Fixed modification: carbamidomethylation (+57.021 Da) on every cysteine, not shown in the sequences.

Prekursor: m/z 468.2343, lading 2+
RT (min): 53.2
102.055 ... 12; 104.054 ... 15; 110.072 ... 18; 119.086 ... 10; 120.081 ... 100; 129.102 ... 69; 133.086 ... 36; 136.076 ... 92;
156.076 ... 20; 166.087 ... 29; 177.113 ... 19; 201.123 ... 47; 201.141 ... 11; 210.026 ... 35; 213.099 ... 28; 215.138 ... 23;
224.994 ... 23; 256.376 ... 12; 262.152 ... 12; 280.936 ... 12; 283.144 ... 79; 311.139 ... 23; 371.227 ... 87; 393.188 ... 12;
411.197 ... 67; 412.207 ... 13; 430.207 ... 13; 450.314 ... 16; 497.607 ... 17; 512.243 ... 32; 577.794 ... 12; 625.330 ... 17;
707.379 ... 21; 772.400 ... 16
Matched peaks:
- Imm-F, 120.081
- Imm-Y, 136.076
- a2, 283.144
- y4, 411.197
- y5, 512.243
- y2, 213.099
- int(IT), 215.138
- b2, 311.139
- y1, 156.076
- Imm-H, 110.072
- y6, 625.330
- y7, 772.400
- y4-H2O, 393.188
Top candidate: YFITPTGH, confident
PTMs: none
Formula: C45H62N10O12
Mass error: -0.9 ppm
Bonds covered: 6 of 7
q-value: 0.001
Neutral mass: 934.454 Da
Termini: one end was not made by the enzyme
Order taken from the database: P5-T6

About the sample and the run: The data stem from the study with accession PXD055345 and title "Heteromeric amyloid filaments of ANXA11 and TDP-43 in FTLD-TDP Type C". The sample was sourced from Homo sapiens. Sample details: material: prefrontal cortex, sarkosyl-insoluble filament extract; clinical group: FTLD-TDP type C; extract: sarkosyl-insoluble, chymotrypsin digest; fraction: 5. Digest: chymotrypsin. The fragmentation method was HCD, and the measurements were made on Q Exactive Plus.